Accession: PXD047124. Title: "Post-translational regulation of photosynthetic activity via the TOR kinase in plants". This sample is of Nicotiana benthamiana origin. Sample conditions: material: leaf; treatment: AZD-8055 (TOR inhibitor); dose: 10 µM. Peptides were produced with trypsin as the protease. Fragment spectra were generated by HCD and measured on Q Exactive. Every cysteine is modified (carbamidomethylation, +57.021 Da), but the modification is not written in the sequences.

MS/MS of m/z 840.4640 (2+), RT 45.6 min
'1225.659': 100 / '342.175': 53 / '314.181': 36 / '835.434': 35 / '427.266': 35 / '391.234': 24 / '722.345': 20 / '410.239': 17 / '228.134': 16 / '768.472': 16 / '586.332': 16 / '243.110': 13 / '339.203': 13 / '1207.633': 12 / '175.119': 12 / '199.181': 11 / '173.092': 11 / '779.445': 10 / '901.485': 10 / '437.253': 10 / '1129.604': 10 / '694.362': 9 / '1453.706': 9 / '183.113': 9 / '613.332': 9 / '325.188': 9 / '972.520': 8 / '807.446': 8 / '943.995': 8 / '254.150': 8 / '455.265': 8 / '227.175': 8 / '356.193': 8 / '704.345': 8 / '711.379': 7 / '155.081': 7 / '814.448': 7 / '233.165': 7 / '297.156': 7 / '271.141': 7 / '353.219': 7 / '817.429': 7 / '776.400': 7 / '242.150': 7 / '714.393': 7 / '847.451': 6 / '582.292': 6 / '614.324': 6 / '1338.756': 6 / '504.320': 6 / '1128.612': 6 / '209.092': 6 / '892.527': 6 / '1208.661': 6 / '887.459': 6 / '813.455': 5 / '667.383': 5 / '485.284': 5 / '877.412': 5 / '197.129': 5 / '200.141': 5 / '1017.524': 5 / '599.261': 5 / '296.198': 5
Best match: GGVGAIPGVASFYIPFK (secure, 99%)
PTMs: none | Calculated mass: 1678.9083 Da | Intensity explained: 51% | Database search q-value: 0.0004 | Measured neutral mass: 1678.913 Da
Fragment ions:
mz,ion
228.134,int. VGA
242.150,int. GAI
254.150,int. PGV
271.141,b4
314.181,a5
325.188,int. PGVA
339.203,int. GAIP
342.175,b5
391.234,y3
427.266,a6
437.253,b6-H2O
455.265,b6
504.320,y4
613.332,y11++
667.383,y5
779.445,b10
814.448,y6
901.485,y7
972.520,y8
1128.612,y10
1225.659,y11
1338.756,y12